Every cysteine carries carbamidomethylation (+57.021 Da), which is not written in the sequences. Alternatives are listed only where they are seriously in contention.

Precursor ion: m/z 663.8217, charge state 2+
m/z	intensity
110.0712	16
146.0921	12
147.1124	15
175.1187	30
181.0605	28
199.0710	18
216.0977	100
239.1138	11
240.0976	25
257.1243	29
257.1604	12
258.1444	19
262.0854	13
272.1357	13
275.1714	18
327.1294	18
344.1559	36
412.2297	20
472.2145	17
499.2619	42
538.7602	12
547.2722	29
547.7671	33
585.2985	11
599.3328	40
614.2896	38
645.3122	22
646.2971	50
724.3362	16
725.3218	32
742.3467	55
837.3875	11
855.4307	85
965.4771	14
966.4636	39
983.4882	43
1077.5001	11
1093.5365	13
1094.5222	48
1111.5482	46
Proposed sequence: SQQQLQDSHQK
Reliability: confident, 99%
Chemical formula: C53H87N19O21
Theoretical neutral mass: 1325.6324 Da
Matched intensity: 76%
Cleavages seen: 9 of 10
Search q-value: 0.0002
Assignments: 110.0712: imm H, 147.1124: y1, 199.0710: b2-NH3, 216.0977: b2, 257.1243: internal QQ, 257.1604: y2-H2O, 258.1444: y2-NH3, 275.1714: y2, 327.1294: b3-NH3, 344.1559: b3, 412.2297: y3, 472.2145: b4, 499.2619: y4, 547.2722: y9-H2O++, 547.7671: y9-NH3++, 585.2985: b5, 614.2896: y5, 724.3362: y6-H2O, 725.3218: y6-NH3, 742.3467: y6, 855.4307: y7, 965.4771: y8-H2O, 966.4636: y8-NH3, 983.4882: y8, 1093.5365: y9-H2O, 1094.5222: y9-NH3, 1111.5482: y9

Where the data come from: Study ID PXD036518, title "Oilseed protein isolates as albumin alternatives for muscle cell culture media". The sample: organism: Glycine max; material: soybean protein isolate; extract: alkaline extraction, acid precipitation, soluble at pH 7.2, ultrafiltration 3 kDa. Cleavage enzyme: trypsin. Acquired on Orbitrap Exploris 480 with HCD.